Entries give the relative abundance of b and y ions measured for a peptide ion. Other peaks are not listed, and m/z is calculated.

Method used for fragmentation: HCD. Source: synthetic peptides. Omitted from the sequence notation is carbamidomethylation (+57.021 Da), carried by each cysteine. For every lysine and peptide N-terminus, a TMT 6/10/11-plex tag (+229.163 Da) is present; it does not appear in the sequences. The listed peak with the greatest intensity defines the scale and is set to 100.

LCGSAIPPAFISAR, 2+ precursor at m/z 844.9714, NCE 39
m/z 831.460 intensity 100 label b6
m/z 858.483 intensity 88 label y8
m/z 718.376 intensity 85 label b5
m/z 343.254 intensity 54 label b1
m/z 1346.688 intensity 42 label y13
m/z 175.119 intensity 38 label y1
m/z 647.338 intensity 34 label b4
m/z 503.285 intensity 20 label b2
m/z 1186.658 intensity 18 label y12
m/z 971.567 intensity 11 label y9
m/z 560.306 intensity 10 label b3
m/z 1042.604 intensity 10 label y10
m/z 761.430 intensity 9 label y7
m/z 1129.636 intensity 9 label y11
m/z 1514.824 intensity 8 label b13
m/z 1096.602 intensity 7 label b9
m/z 1243.671 intensity 7 label b10
m/z 593.341 intensity 6 label y5

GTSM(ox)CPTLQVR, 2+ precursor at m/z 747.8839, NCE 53
m/z 175.119 intensity 100 label y1
m/z 475.271 intensity 67 label b3
m/z 287.192 intensity 40 label b1
m/z 388.239 intensity 37 label b2
m/z 713.430 intensity 34 label y6
m/z 515.330 intensity 19 label y4
m/z 274.187 intensity 16 label y2
m/z 402.246 intensity 9 label y3
m/z 622.307 intensity 8 label b4
m/z 873.461 intensity 4 label y7
m/z 616.378 intensity 3 label y5
m/z 782.337 intensity 3 label b5

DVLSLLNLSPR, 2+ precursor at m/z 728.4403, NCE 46
m/z 345.197 intensity 100 label b1
m/z 644.382 intensity 70 label b4
m/z 444.266 intensity 42 label b2
m/z 757.466 intensity 40 label b5
m/z 557.350 intensity 37 label b3
m/z 272.172 intensity 29 label y2
m/z 175.119 intensity 22 label y1
m/z 870.550 intensity 15 label b6
m/z 1111.683 intensity 12 label y10
m/z 984.593 intensity 10 label b7
m/z 359.204 intensity 9 label y3
m/z 899.531 intensity 8 label y8
m/z 472.288 intensity 7 label y4
m/z 1012.615 intensity 6 label y9
m/z 586.331 intensity 5 label y5
m/z 699.415 intensity 5 label y6
m/z 812.499 intensity 4 label y7
m/z 556.345 intensity 2 label y10++

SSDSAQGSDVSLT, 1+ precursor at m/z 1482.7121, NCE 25
m/z 1064.469 intensity 100 label b9
m/z 1363.654 intensity 84 label b12
m/z 1163.538 intensity 74 label b10
m/z 519.261 intensity 67 label b3
m/z 1250.570 intensity 48 label b11
m/z 805.389 intensity 44 label b6
m/z 677.330 intensity 26 label b5
m/z 949.442 intensity 20 label b8
m/z 862.410 intensity 16 label b7
m/z 606.293 intensity 11 label b4
m/z 317.202 intensity 6 label b1
m/z 806.389 intensity 6 label y8
m/z 404.234 intensity 4 label b2
m/z 964.458 intensity 3 label y10
m/z 1166.517 intensity 2 label y12

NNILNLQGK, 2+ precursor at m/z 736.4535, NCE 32
m/z 571.340 intensity 100 label b3
m/z 433.297 intensity 85 label y2
m/z 458.256 intensity 85 label b2
m/z 901.567 intensity 76 label y6
m/z 684.424 intensity 74 label b4
m/z 788.483 intensity 73 label y5
m/z 798.467 intensity 69 label b5
m/z 561.356 intensity 64 label y3
m/z 344.213 intensity 47 label b1
m/z 911.551 intensity 47 label b6
m/z 674.440 intensity 44 label y4
m/z 376.276 intensity 30 label y1
m/z 1039.610 intensity 30 label b7
m/z 1128.694 intensity 19 label y8
m/z 1014.651 intensity 17 label y7
m/z 1096.631 intensity 7 label b8

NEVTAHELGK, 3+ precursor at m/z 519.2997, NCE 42
m/z 433.297 intensity 100 label y2
m/z 546.381 intensity 79 label y3
m/z 473.256 intensity 68 label b2
m/z 744.409 intensity 68 label b5
m/z 673.372 intensity 65 label b4
m/z 675.424 intensity 44 label y4
m/z 572.324 intensity 41 label b3
m/z 376.276 intensity 23 label y1
m/z 441.238 intensity 18 label b6++
m/z 344.213 intensity 17 label b1
m/z 505.759 intensity 12 label b7++
m/z 406.745 intensity 9 label y5++
m/z 812.483 intensity 5 label y5
m/z 881.468 intensity 1 label b6
m/z 883.520 intensity 1 label y6

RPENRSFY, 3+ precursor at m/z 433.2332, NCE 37
m/z 182.081 intensity 100 label y1
m/z 193.639 intensity 51 label b1++
m/z 306.687 intensity 32 label b3++
m/z 572.283 intensity 28 label y4
m/z 912.421 intensity 28 label y7
m/z 363.708 intensity 26 label b4++
m/z 686.326 intensity 26 label y5
m/z 329.150 intensity 17 label y2
m/z 386.271 intensity 11 label b1
m/z 441.759 intensity 11 label b5++
m/z 456.714 intensity 11 label y7++
m/z 726.410 intensity 6 label b4
m/z 815.368 intensity 6 label y6
m/z 483.324 intensity 4 label b2
m/z 558.809 intensity 4 label b7++
m/z 612.367 intensity 4 label b3

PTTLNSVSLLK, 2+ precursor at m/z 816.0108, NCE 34
m/z 376.276 intensity 100 label y1
m/z 489.360 intensity 21 label y2
m/z 689.476 intensity 21 label y4
m/z 529.318 intensity 18 label b3
m/z 428.271 intensity 16 label b2
m/z 756.445 intensity 13 label b5
m/z 843.477 intensity 11 label b6
m/z 989.619 intensity 11 label y7
m/z 602.444 intensity 8 label y3
m/z 875.576 intensity 8 label y6
m/z 942.546 intensity 8 label b7
m/z 1029.578 intensity 8 label b8
m/z 1102.703 intensity 5 label y8
m/z 1142.662 intensity 5 label b9
m/z 1255.746 intensity 5 label b10
m/z 1203.751 intensity 3 label y9

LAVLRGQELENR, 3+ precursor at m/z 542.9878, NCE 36
m/z 289.162 intensity 100 label y2
m/z 669.901 intensity 82 label b10++
m/z 513.360 intensity 73 label b3
m/z 548.837 intensity 63 label b8++
m/z 175.119 intensity 50 label y1
m/z 845.411 intensity 48 label y7
m/z 414.291 intensity 41 label b2
m/z 531.289 intensity 36 label y4
m/z 726.922 intensity 36 label b11++
m/z 605.379 intensity 31 label b9++
m/z 642.855 intensity 27 label y11++
m/z 626.444 intensity 26 label b4
m/z 391.776 intensity 23 label b5++
m/z 660.331 intensity 21 label y5
m/z 343.254 intensity 19 label b1
m/z 418.204 intensity 13 label y3
m/z 484.316 intensity 12 label b7++
m/z 788.390 intensity 8 label y6
m/z 607.336 intensity 6 label y10++
m/z 420.287 intensity 5 label b6++
m/z 501.260 intensity 3 label y8++
m/z 557.802 intensity 3 label y9++
m/z 1096.668 intensity 2 label b8
m/z 266.148 intensity 1 label y4++
m/z 1209.752 intensity 1 label b9

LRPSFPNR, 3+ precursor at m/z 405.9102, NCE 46
m/z 175.119 intensity 100 label y1
m/z 386.215 intensity 57 label y3
m/z 343.254 intensity 44 label b1
m/z 717.368 intensity 20 label y6
m/z 342.224 intensity 19 label b4++
m/z 289.162 intensity 17 label y2
m/z 620.315 intensity 17 label y5
m/z 298.708 intensity 14 label b3++
m/z 250.181 intensity 11 label b2++
m/z 533.283 intensity 11 label y4
m/z 193.611 intensity 4 label y3++
m/z 415.758 intensity 2 label b5++
m/z 683.440 intensity 2 label b4

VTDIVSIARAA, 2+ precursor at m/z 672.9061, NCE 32
m/z 545.313 intensity 100 label b3
m/z 592.864 intensity 97 label b9++
m/z 800.499 intensity 90 label y8
m/z 329.239 intensity 56 label b1
m/z 1016.573 intensity 52 label y10
m/z 628.382 intensity 36 label b10++
m/z 658.397 intensity 29 label b4
m/z 757.466 intensity 27 label b5
m/z 844.498 intensity 24 label b6
m/z 687.415 intensity 19 label y7
m/z 430.286 intensity 14 label b2
m/z 588.346 intensity 12 label y6
m/z 915.526 intensity 11 label y9
m/z 388.230 intensity 8 label y4
m/z 1028.619 intensity 8 label b8
m/z 161.092 intensity 6 label y2
m/z 317.193 intensity 6 label y3
m/z 957.582 intensity 6 label b7
m/z 501.314 intensity 5 label y5

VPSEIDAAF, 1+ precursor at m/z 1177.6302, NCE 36
m/z 329.239 intensity 100 label b1
m/z 870.477 intensity 36 label b6
m/z 642.366 intensity 35 label b4
m/z 513.323 intensity 9 label b3
m/z 941.514 intensity 8 label b7
m/z 755.450 intensity 5 label b5
m/z 426.291 intensity 4 label b2
m/z 1012.551 intensity 3 label b8
m/z 849.399 intensity 2 label y8
m/z 237.123 intensity 1 label y2